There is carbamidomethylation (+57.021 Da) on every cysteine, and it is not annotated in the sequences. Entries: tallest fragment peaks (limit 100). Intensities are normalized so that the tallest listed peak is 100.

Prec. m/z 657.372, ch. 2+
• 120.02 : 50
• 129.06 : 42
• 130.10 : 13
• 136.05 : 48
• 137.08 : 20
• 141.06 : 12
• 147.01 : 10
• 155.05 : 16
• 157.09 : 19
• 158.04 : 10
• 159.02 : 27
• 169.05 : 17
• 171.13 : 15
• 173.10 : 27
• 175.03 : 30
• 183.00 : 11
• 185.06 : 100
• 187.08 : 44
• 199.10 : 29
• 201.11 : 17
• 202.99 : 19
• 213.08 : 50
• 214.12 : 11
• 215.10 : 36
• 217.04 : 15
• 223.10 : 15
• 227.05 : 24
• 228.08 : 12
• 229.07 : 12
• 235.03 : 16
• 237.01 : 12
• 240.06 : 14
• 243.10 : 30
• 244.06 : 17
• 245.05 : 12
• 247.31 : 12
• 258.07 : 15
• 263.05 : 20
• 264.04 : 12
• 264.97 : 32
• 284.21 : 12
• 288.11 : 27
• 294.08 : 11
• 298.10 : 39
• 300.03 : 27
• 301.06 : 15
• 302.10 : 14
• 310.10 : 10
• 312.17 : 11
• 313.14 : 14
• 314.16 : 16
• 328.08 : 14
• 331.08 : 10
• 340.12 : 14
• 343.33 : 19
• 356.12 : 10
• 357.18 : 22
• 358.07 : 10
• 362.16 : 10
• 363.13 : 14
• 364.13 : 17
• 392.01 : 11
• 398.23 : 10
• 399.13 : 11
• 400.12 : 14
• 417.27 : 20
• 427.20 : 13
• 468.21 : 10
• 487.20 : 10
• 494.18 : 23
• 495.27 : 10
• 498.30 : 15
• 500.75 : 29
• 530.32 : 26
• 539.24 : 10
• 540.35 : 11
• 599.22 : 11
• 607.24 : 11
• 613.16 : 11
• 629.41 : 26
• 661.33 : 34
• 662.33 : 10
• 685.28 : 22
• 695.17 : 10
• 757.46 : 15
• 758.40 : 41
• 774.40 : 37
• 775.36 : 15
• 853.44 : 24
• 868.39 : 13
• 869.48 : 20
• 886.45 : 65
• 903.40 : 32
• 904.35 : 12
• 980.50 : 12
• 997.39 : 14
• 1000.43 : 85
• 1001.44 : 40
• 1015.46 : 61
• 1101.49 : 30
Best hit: VLTPELYAELR(+10.01) (confidence 0.99)
Modified residues: a heavy SILAC label on R11; Calculated mass: 1312.7266 Da; Cleavages seen: 8 of 10
Labelled peaks: 136.05 is immonium Y; 185.06 is y1 or a2; 213.08 is b2; 298.10 is y2; 314.16 is b3; 331.08 is y5²⁺; 427.20 is y3; 498.30 is y4; 661.33 is y5; 662.33 is y5+i; 774.40 is y6; 775.36 is y6+i; 903.40 is y7; 904.35 is y7+i; 1000.43 is y8; 1001.44 is y8+i; 1101.49 is y9

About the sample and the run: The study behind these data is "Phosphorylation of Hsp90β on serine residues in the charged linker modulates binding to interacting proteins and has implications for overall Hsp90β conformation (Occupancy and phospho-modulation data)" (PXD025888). In terms of species, the sample is from Homo sapiens. Source instrument: Orbitrap Fusion. MS2 resolution: low (0.5 m/z tolerance).